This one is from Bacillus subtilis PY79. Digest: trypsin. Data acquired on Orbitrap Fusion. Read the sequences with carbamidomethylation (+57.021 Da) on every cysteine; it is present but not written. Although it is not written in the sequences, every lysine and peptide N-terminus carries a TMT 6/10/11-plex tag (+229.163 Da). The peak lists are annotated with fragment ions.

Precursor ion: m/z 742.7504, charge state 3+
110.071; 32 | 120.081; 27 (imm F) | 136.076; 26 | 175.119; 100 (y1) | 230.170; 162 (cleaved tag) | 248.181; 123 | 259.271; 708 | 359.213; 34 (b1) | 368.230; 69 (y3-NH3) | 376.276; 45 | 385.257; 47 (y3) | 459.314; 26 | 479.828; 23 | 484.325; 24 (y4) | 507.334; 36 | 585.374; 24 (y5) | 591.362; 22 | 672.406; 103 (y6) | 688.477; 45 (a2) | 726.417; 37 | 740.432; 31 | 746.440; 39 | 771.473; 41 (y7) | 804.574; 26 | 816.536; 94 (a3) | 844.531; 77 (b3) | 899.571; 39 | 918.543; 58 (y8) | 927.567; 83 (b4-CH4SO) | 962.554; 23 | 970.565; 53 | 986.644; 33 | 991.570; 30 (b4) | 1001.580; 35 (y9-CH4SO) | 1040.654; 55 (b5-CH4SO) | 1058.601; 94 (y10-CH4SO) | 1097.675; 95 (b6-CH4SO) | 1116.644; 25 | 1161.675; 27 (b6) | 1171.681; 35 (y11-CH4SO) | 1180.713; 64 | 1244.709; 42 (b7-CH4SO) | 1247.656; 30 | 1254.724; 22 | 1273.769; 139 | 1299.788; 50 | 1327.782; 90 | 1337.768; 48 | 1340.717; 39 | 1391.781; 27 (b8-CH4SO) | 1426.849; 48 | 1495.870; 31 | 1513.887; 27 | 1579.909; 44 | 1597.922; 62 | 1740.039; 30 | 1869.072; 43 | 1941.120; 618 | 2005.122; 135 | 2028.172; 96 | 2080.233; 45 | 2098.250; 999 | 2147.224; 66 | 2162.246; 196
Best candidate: EKQM[+15.9949]LGM[+15.9949]FVSTVPLR - 0.90
Mods: oxidation on M4 and oxidation on M7; Elemental formula: C93[13C]8H170N22[15N]2O27S2; Intensity explained: 25%; Bonds covered: 11 of 14; Taxon: Bacillus subtilis; Precursor neutral mass: 2225.229 Da